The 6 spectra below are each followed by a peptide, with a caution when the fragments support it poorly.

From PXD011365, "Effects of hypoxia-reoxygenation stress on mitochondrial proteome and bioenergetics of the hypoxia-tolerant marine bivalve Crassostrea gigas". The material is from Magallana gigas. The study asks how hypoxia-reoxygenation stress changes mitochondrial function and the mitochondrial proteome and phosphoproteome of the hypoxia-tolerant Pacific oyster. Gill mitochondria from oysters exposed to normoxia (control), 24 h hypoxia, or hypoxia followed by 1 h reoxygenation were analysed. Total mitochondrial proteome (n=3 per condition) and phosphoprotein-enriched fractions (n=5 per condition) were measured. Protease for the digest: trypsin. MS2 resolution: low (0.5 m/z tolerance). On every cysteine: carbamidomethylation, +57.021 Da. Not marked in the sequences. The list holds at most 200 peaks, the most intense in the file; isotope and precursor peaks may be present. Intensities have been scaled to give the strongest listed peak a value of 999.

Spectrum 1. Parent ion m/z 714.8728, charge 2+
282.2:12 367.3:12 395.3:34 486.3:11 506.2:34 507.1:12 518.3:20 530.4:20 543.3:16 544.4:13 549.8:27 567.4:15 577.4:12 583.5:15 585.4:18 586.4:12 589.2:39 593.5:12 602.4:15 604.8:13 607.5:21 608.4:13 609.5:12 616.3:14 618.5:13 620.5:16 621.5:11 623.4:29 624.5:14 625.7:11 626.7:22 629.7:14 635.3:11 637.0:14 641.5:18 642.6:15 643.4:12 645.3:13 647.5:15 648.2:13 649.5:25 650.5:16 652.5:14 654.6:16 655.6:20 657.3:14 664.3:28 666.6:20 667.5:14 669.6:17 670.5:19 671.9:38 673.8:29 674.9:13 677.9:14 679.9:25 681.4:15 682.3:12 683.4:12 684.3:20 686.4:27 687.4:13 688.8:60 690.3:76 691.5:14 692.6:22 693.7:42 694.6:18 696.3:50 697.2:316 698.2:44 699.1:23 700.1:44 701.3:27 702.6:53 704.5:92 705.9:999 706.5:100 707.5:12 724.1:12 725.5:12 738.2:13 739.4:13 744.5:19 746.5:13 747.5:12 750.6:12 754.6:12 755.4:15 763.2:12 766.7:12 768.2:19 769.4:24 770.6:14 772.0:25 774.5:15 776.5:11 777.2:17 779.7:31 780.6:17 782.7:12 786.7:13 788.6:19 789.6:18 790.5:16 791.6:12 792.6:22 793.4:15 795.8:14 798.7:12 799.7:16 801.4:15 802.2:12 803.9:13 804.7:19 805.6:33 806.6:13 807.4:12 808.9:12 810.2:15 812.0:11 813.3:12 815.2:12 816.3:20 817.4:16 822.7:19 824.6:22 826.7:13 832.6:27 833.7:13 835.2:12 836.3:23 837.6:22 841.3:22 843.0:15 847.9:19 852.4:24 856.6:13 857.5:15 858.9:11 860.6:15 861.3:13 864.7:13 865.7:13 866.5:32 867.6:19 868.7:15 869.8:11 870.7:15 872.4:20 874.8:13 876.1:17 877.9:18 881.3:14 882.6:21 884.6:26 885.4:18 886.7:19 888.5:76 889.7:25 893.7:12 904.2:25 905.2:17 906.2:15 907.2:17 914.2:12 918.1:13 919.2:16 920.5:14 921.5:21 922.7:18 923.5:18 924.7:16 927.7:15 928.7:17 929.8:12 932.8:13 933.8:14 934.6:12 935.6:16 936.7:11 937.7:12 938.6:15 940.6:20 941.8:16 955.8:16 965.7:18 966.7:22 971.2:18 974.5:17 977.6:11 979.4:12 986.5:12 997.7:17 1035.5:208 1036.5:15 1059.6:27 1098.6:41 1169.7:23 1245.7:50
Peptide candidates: unknown

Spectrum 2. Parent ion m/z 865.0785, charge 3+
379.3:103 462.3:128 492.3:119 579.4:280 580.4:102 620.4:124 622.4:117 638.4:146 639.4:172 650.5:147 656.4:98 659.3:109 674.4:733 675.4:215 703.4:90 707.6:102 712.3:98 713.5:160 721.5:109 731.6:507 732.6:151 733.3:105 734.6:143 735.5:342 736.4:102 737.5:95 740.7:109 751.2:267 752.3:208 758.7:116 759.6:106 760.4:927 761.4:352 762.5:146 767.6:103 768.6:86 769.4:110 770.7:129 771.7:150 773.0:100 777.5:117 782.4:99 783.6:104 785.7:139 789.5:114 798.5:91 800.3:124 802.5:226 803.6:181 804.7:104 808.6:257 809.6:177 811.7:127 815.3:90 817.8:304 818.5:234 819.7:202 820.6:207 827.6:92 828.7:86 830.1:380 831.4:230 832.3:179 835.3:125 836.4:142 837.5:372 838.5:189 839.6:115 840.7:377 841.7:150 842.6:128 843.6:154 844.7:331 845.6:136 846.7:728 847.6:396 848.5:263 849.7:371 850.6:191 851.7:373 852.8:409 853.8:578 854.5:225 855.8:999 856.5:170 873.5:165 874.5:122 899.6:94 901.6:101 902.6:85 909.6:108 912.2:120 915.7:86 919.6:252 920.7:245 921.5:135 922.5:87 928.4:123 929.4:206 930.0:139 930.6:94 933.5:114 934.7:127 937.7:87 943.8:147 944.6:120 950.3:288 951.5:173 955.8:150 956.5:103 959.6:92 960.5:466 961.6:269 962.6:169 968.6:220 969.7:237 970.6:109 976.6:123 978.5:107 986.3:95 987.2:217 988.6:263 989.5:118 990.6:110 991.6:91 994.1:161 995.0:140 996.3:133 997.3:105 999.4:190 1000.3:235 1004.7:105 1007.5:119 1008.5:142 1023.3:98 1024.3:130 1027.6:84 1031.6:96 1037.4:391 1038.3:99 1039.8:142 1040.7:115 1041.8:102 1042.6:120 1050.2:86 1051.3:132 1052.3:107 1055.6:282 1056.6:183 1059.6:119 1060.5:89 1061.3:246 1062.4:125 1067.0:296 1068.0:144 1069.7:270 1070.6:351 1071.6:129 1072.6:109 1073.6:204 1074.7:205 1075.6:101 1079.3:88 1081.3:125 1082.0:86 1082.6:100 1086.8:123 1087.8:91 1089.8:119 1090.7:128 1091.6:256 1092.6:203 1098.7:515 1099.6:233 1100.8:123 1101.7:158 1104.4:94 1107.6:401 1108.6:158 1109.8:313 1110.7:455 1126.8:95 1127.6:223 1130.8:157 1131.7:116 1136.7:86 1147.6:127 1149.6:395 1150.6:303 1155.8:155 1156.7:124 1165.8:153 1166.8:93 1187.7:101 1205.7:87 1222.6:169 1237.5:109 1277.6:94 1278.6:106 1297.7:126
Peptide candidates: no reliable match

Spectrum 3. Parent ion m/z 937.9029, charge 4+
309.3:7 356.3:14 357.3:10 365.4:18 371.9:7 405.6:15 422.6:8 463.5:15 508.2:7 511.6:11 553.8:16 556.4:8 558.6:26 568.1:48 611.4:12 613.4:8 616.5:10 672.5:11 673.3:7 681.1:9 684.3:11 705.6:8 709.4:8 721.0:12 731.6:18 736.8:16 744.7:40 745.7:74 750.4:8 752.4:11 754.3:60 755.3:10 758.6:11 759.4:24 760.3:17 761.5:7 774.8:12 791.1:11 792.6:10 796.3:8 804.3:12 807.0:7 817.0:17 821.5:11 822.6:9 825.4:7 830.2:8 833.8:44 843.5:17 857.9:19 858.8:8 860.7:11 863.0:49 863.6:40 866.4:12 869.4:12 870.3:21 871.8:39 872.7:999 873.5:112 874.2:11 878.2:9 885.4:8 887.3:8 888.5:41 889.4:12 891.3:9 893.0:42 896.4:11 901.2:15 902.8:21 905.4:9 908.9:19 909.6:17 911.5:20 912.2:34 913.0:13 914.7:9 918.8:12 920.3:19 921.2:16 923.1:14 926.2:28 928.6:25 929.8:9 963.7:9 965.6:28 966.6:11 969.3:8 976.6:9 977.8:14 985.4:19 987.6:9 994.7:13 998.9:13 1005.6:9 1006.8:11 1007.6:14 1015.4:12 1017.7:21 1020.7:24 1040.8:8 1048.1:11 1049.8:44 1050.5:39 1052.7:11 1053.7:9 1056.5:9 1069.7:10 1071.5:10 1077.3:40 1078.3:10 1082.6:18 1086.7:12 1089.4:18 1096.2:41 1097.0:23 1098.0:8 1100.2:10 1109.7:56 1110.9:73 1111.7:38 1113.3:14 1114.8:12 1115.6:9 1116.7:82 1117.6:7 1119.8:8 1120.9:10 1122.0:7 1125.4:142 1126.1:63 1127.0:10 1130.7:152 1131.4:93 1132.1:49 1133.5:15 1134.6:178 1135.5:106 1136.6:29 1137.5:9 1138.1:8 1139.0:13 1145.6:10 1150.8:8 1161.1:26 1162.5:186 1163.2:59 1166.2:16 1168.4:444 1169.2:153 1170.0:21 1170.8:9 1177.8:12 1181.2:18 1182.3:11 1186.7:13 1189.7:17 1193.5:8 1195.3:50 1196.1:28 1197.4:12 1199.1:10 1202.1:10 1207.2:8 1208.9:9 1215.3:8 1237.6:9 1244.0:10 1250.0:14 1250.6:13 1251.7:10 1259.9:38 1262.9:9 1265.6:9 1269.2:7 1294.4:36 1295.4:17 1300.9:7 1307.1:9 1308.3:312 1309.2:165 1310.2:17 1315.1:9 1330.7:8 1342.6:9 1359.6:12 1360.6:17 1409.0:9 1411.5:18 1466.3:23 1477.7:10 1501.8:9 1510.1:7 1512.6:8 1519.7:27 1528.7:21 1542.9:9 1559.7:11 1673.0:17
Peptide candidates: no reliable match

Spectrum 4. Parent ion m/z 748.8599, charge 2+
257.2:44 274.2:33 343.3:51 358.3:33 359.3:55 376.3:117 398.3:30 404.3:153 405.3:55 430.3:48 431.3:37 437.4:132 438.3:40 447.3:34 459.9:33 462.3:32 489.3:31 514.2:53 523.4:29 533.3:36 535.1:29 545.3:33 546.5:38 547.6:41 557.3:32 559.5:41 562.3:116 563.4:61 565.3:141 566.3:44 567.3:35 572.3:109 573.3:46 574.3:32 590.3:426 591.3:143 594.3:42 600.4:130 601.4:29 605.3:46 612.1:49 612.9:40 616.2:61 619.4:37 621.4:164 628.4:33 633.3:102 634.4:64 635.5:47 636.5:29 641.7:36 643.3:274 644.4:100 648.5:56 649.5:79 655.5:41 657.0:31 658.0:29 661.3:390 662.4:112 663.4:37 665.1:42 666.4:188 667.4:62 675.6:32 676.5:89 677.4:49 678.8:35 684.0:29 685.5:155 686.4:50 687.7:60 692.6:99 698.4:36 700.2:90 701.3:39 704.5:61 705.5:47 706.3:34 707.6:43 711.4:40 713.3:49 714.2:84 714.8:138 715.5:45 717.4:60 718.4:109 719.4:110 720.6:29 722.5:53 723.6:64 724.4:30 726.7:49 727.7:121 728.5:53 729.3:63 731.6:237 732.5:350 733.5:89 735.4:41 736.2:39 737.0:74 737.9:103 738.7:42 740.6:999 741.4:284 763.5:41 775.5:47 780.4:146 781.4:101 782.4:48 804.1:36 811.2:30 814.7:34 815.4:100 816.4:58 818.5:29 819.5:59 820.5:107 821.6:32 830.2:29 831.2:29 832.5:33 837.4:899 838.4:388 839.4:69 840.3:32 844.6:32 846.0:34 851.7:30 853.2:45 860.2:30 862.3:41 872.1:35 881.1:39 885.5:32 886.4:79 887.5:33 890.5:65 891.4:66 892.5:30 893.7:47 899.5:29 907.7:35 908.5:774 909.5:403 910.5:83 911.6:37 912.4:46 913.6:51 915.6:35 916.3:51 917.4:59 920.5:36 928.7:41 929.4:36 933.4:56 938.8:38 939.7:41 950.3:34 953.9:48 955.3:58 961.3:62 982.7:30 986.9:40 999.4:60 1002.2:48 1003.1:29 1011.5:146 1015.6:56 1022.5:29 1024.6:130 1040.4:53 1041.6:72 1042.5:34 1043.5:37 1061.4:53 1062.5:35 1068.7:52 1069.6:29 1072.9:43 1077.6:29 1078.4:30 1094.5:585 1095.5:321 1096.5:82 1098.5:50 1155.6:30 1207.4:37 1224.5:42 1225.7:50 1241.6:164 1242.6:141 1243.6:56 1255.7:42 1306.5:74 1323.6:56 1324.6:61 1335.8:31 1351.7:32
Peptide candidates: not identified

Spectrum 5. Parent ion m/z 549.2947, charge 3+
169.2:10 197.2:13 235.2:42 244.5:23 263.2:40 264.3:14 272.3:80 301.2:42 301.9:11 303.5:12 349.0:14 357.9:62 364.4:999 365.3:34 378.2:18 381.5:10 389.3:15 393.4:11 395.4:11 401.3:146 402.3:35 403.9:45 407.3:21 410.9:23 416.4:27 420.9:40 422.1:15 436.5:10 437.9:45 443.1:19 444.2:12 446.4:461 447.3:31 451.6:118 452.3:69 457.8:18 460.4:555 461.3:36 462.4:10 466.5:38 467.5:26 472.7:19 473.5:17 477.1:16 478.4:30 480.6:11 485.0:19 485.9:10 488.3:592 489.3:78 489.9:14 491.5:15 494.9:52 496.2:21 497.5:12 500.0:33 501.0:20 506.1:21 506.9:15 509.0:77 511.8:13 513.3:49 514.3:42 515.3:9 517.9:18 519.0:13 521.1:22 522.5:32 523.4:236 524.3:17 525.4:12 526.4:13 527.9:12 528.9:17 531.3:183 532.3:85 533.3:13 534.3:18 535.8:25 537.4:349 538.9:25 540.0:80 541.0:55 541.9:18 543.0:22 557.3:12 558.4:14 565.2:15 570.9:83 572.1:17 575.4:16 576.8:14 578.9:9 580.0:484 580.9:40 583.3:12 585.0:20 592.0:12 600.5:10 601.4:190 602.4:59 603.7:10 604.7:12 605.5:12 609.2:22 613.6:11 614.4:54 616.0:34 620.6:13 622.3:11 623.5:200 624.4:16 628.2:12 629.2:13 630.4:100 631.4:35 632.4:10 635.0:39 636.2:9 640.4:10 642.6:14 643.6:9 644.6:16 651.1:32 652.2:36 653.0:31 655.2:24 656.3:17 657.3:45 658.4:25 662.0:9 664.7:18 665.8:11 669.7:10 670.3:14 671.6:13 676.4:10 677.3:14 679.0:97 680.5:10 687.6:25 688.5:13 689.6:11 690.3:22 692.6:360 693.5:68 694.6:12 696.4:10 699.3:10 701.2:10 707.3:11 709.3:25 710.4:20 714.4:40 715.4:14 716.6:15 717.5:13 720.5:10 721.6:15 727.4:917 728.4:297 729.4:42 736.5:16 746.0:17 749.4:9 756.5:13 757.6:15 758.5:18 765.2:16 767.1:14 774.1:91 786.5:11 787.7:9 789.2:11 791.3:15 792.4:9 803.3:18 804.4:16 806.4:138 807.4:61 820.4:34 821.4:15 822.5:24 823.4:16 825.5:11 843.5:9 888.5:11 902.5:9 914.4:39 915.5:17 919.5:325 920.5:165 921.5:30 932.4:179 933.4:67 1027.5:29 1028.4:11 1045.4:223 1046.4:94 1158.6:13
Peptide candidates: {"VYDKWNIPVDIQR": "98%"}
PTMs: none
Precursor mass error: -0.1 ppm
Identified fragments:
235.2 a2
263.2 b2
364.4 y6 2+
403.9 b6 2+
416.4 y3
420.9 y7 2+
451.6 b7-H2O 2+ or b7-NH3 2+
460.4 b7 2+
488.3 b4-H2O
513.3 y4-H2O
531.3 y4
532.3 y4 isotope
570.9 y9 2+
630.4 y5
631.4 y5 isotope
635.0 y10 2+
692.6 y11 2+
727.4 y6
728.4 y6 isotope
774.1 y12 2+
806.4 b6
807.4 b6 isotope
919.5 b7
920.5 b7 isotope

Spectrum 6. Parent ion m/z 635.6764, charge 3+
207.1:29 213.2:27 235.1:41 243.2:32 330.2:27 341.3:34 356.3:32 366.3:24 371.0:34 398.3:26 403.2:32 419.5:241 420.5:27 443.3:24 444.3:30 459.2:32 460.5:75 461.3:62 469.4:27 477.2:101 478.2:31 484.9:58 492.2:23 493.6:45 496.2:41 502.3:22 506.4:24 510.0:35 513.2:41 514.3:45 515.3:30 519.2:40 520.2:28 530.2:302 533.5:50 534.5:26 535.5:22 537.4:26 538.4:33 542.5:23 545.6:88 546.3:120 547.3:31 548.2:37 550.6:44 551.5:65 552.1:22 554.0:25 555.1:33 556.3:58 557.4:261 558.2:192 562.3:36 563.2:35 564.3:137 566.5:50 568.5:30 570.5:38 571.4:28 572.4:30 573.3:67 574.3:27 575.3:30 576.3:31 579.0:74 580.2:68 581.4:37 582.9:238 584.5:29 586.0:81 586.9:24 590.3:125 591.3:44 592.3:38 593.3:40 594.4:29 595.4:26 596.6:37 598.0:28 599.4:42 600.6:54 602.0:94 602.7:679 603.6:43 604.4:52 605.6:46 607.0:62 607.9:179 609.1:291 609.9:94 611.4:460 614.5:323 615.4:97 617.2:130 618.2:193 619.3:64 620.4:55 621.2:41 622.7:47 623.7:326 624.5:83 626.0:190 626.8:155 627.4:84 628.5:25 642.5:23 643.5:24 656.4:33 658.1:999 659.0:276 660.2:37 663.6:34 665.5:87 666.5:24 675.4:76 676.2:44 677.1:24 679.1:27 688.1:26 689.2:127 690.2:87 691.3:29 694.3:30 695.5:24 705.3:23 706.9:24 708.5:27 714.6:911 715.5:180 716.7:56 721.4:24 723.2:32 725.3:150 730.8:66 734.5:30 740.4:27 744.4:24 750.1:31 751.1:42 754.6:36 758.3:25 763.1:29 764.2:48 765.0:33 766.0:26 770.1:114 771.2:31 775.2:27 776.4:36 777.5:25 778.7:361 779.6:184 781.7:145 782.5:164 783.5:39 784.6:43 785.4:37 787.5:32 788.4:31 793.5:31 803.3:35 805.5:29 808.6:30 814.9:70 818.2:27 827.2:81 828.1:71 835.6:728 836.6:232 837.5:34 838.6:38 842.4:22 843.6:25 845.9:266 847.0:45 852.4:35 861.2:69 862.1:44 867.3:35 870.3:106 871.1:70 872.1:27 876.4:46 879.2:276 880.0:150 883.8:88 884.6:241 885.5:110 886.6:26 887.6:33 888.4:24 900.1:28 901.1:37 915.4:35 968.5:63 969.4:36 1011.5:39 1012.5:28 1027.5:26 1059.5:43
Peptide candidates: not identified